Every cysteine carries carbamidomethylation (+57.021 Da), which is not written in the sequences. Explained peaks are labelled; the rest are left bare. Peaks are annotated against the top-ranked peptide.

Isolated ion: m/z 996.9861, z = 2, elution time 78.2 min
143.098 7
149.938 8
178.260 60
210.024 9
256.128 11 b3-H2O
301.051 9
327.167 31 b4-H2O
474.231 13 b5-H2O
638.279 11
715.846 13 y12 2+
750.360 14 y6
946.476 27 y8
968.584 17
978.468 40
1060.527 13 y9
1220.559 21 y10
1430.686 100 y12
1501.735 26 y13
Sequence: SVSAFAPICNPVLCSWGK - 90%
Modifications: only the fixed ones
Chemical formula: C89H137N23O25S2
Mass error: -1.0 ppm
Share of listed intensity explained: 63%
Cleavages seen: 6 of 17
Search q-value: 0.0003
From protein: S-formylglutathione hydrolase (Esd, Q9R0P3)
Protein positions: 168-185
Measured neutral mass: 1991.958 Da

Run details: The sample was taken from Mus musculus. Conditions of this sample: material: kidney; time: adult; extract: 80S ribosome (monosome) proteins. Proteins were subjected to digestion with trypsin. Peptides were fragmented with HCD and the spectra were recorded on Orbitrap Fusion Lumos.